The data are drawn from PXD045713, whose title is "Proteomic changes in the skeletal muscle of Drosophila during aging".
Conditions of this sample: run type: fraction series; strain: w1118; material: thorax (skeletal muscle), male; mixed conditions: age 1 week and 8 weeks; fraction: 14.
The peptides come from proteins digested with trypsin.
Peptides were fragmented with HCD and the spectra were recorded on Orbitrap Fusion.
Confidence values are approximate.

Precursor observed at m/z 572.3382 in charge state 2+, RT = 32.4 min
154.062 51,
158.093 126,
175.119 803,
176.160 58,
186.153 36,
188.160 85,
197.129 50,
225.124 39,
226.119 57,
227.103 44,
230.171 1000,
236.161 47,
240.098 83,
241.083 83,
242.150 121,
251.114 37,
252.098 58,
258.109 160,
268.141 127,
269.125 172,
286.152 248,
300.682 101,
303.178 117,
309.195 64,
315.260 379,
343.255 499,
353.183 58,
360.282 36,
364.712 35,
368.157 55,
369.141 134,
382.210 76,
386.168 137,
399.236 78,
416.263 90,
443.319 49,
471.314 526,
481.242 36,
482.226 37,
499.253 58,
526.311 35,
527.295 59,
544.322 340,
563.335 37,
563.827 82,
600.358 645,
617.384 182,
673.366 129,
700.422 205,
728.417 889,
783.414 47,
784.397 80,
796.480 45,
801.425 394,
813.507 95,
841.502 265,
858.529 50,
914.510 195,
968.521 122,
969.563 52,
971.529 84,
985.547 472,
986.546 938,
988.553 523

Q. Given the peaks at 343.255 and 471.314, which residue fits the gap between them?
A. The difference is 128.059, which corresponds to glutamine (Q), residue mass 128.059.

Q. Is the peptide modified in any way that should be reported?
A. Yes; a TMT 6/10/11-plex tag on the N-terminus.

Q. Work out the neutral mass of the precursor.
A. Subtract 1.00728 from the m/z and multiply the result by 2: 1142.662 Da.

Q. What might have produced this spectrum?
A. [+229.1629]-IQEQLQR - 0.99

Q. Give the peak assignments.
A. 175.119: y1, 303.178: y2, 416.263: y3, 544.322: y4, 673.366: y5, 801.425: y6, 343.255: b1, 471.314: b2, 600.358: b3, 728.417: b4, 841.502: b5, 969.563: b6, 158.093: y1-17, 286.152: y2-17, 399.236: y3-17, 526.311: y4-18, 527.295: y4-17, 783.414: y6-18, 784.397: y6-17, 315.260: a1, 443.319: a2, 700.422: a4, 813.507: a5, 563.335: precursor-18(2+), 563.827: precursor-17(2+), 240.098: QE-18 internal, 242.150: QL internal, 258.109: QE internal, 368.157: QEQ-18 internal, 386.168: QEQ internal, 499.253: QEQL internal, 230.171: whole tag

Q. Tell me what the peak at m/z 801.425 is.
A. At m/z 801.425 the ion is y6, which denotes the last 6 residues (QEQLQR), charge 1+.

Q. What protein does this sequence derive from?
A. SD12752p (CG3950, Q3KN62), residues 264 to 270.

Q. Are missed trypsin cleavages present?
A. No.